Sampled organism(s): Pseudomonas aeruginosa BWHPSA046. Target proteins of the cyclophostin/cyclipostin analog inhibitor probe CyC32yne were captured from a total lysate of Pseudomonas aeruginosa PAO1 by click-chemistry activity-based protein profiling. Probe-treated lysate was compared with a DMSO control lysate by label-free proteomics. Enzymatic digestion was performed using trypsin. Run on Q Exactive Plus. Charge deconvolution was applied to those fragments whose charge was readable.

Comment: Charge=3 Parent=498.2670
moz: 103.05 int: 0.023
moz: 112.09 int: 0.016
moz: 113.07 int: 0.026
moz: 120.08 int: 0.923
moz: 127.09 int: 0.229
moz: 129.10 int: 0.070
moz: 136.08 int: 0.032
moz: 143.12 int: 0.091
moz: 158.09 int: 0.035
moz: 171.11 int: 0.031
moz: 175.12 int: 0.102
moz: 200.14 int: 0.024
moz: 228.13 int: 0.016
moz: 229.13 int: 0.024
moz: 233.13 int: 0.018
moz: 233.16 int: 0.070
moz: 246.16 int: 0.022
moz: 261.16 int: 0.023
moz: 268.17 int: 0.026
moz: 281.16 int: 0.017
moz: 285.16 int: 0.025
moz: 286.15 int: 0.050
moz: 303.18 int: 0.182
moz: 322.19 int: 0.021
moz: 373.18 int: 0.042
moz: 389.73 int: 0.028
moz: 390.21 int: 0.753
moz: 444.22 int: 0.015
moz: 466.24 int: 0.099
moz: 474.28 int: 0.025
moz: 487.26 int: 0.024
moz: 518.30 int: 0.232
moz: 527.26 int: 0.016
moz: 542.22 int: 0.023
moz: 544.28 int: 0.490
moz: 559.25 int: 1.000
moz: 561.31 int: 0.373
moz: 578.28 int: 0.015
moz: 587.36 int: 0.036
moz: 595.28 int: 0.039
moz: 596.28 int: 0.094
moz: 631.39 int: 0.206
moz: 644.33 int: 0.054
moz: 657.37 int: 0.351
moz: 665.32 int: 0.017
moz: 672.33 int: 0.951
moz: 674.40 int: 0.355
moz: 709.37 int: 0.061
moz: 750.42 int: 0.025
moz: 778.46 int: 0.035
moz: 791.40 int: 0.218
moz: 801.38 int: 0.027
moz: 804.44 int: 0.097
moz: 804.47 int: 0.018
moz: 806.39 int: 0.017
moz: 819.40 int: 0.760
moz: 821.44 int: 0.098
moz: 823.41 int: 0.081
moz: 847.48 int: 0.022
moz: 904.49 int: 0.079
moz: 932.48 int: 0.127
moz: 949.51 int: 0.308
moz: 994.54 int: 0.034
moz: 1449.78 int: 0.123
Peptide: REGTDLFLK[Carbamyl]SGAR - fairly confident, 90%
Modifications: carbamylation on K9 | Formula: C63H105N21O21 | Precursor error: -0.1 ppm | Matched intensity: 76% | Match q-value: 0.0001 | Source protein: Small ribosomal subunit protein uS4 (rpsD, O52759) | Position in protein: 14-26 | Organism: Pseudomonas aeruginosa | Precursor neutral mass: 1491.779 Da | Residues whose order the peaks leave open: R1-E2, G3-T4
Matched peaks:
- 175.12: y1 +R
- 246.16: y2 +A
- 303.18: y3 +G
- 390.21: y4 +S
- 561.31: y5 +K[Carbamyl]
- 281.16: y5^2
- 674.40: y6 +L
- 286.15: b2 +RE
- 444.22: b4 +GT
- 559.25: b5 +D
- 672.33: b6 +L
- 819.40: b7 +F
- 932.48: b8 +L
- 158.09: y1-17
- 229.13: y2-17
- 373.18: y4-17
- 544.28: y5-17
- 657.37: y6-17
- 804.44: y7-17
- 542.22: b5-17
- 801.38: b7-18
- 644.33: a6
- 791.40: a7
- 904.49: a8
- 233.16: internal-LF-28
- 261.16: internal-LF
- 112.09: Imm-R-17
- 120.08: Imm-F